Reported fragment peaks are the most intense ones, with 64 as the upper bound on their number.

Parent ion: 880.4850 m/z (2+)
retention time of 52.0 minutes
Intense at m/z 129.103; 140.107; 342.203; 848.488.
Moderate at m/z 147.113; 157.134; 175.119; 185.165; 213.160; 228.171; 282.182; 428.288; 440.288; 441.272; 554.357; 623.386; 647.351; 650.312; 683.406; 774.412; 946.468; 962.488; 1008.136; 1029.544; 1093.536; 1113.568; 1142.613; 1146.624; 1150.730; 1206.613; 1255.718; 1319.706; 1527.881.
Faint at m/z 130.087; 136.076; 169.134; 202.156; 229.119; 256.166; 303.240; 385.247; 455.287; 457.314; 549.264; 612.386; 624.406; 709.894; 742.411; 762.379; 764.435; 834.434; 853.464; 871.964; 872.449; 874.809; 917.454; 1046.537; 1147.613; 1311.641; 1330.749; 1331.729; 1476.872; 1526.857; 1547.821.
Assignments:
129.103: y1-H2O+
130.087: y1-NH3+
147.113: y1+
185.165: a2+
213.160: b2+
342.203: b3+
441.272: b4+
455.287: internal-EVLL
554.357: b5+
647.351: y5+
709.894: y11++
762.379: y6+
774.412: y12++
962.488: y7+
1093.536: y8+
1206.613: y9+
1319.706: y10+
1547.821: y12+
Potential peptides:
#1 IVEVLLMK[+72.0211]DRETNK: 0.75
#2 another sequence or form: 0.25
Observed mass: 1758.955 Da

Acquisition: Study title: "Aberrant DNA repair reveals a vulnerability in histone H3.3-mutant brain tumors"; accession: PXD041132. The biological source of the sample is Homo sapiens. The peptides result from digestion with trypsin. The fragmentation method was HCD, and the measurements were made on Q Exactive HF.